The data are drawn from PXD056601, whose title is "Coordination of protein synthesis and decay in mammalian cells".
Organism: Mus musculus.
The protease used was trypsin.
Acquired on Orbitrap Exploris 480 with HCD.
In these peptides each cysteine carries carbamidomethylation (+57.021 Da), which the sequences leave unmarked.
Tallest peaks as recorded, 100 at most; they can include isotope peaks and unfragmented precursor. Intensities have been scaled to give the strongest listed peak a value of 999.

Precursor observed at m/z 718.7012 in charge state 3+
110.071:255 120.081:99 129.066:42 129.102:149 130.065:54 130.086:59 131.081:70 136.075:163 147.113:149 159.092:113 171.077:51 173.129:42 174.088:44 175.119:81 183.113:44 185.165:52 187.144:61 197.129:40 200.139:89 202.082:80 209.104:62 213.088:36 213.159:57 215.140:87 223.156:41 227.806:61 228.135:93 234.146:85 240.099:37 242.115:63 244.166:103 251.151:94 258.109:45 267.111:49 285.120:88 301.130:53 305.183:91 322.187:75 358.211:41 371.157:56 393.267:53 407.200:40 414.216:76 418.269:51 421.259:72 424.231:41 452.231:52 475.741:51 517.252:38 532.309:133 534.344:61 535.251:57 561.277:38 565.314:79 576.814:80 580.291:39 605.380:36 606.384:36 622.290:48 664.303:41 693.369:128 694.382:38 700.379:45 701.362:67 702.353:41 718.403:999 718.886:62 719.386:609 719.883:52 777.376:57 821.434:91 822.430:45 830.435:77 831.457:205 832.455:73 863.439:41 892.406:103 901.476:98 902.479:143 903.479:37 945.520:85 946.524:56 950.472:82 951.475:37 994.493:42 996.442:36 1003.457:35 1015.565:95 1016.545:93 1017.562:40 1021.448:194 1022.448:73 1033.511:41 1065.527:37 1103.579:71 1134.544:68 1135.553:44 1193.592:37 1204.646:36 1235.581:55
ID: LNSHLQQETSANLWNLASK (0.99)
Modified residues: none
Chemical formula: C93H148N28O31
Precursor mass error: -2.2 ppm
From protein: FAST kinase domain-containing protein 5, mitochondrial (Fastkd5, Q7TMV3)
Taxon: Mus musculus
Precursor neutral mass: 2153.082 Da
Identified fragments:
| m/z | ion |
|---|---|
| 110.07 | Imm-H |
| 129.10 | y1-H2O |
| 130.09 | y1-NH3 |
| 147.11 | y1 |
| 159.09 | Imm-W |
| 200.14 | a2 |
| 228.14 | b2 |
| 234.15 | y2 |
| 305.18 | y3 |
| 414.22 | int(NLW) |
| 418.27 | y4 |
| 424.23 | a4 |
| 452.23 | b4 |
| 475.74 | b8^2+ |
| 517.25 | b9-H2O^2+ |
| 532.31 | y5 |
| 561.28 | b10-NH3^2+ |
| 565.31 | b5 |
| 693.37 | b6 |
| 700.38 | y6-H2O |
| 701.36 | y6-NH3 |
| 821.43 | b7 |
| 831.46 | y7 |
| 832.46 | y7 isotope |
| 945.52 | y8 |
| 946.52 | y8 isotope |
| 950.47 | b8 |
| 951.48 | b8 isotope |
| 1016.55 | y9 |
| 1033.51 | b9-H2O |
| 1103.58 | y10 |
| 1204.65 | y11 |